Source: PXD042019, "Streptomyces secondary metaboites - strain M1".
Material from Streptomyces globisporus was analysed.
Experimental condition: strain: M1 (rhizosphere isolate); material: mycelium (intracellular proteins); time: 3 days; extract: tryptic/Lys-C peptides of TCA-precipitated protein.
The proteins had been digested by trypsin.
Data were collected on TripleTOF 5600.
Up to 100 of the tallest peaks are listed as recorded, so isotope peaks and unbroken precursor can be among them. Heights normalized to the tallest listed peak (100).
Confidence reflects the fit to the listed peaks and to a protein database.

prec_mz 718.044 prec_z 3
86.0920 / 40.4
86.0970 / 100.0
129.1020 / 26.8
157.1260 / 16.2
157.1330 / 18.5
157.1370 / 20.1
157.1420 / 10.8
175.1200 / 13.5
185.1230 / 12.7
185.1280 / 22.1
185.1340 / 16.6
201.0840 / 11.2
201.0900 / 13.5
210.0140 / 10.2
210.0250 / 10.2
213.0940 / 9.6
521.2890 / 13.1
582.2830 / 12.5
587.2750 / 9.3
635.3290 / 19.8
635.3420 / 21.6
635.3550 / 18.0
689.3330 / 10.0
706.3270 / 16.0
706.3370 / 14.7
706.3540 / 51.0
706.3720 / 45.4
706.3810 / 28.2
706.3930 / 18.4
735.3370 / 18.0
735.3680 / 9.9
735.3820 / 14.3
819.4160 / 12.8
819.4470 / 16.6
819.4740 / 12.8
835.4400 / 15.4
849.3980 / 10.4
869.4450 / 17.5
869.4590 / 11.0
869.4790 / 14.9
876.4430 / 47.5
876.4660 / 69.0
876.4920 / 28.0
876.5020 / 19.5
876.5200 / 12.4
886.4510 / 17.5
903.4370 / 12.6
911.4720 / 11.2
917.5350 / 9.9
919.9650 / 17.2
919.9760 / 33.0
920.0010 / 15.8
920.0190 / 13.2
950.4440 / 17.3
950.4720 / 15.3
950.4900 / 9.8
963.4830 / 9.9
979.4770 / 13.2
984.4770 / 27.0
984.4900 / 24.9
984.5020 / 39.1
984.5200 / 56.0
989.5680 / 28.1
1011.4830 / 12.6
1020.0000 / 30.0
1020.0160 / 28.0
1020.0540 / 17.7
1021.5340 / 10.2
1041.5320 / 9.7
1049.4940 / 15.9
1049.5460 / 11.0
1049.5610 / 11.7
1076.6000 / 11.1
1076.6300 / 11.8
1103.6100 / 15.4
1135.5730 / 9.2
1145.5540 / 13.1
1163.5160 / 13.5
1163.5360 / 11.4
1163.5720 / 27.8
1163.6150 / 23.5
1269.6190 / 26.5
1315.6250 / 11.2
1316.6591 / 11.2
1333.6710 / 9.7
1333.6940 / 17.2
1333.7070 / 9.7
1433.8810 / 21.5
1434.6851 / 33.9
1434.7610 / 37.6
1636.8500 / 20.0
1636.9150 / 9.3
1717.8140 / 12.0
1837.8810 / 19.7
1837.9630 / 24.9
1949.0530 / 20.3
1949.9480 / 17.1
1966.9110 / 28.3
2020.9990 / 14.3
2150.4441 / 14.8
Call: LAETTYRDVNIGLANQFAR
Estimated probability: 99%
Modified residues: none; Molecular formula: C94H150N28O30; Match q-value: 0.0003; Stretches of unproven order: Y6-R7, Q16-A18
Labelled peaks: 175.1200 = y1, 521.2890 = y4, 635.3290 = y5, 706.3720 = y6, 819.4470 = y7, 876.4660 = y8, 989.5680 = y9, 1103.6100 = y10, 1636.8500 = y14, 869.4590 = y15++, 919.9760 = y16++, 984.5020 = y17++, 1020.0160 = y18++, 185.1280 = b2, 835.4400 = b7, 950.4440 = b8, 1049.5460 = b9, 1163.5720 = b10, 582.2830 = b10++, 1333.6710 = b12, 689.3330 = y6-NH3, 911.4720 = y16-NH3++, 1949.9480 = y17-H2O, 2020.9990 = y18-H2O, 1145.5540 = b10-H2O, 1316.6591 = b12-NH3, 157.1330 = a2, 1021.5340 = a9, 1135.5730 = a10, 86.0970 = immonium L/I